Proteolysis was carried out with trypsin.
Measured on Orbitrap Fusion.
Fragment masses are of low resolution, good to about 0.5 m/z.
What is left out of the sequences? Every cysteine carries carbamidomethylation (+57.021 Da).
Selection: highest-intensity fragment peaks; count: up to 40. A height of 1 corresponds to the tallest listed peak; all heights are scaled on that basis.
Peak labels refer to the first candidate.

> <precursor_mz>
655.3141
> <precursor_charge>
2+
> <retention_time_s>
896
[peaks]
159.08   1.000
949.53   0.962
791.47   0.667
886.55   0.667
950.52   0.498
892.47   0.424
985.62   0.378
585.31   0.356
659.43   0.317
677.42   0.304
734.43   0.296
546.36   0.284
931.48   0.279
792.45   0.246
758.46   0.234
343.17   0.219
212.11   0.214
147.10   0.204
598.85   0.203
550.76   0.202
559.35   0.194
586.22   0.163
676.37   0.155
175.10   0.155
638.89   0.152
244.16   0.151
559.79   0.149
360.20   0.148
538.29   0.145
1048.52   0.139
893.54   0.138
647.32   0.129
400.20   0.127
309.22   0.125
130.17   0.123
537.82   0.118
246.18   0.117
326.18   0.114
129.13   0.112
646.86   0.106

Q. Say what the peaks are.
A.
- y1-H2O+, 129.13
- y1-NH3+, 130.17
- a2+ or y1+, 147.10
- imm W, 159.08
- b2+, 175.10
- y2+, 246.18
- b3-H2O+, 343.17
- y3+, 360.20
- b4-H2O+, 400.20
- y6+, 677.42
- y7+, 734.43
- y8+, 791.47
- y8+ 13C, 792.45
- y9+, 892.47
- y9+ 13C, 893.54
- y10-H2O+, 931.48
- y10+, 949.53

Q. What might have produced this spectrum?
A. SSWGTGGPGYNVK, 99%

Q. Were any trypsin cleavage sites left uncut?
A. No missed cleavages.

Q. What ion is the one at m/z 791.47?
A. m/z 791.47 is y8+: the last 8 residues (GGPGYNVK), charge 1+.

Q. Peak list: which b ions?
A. b2.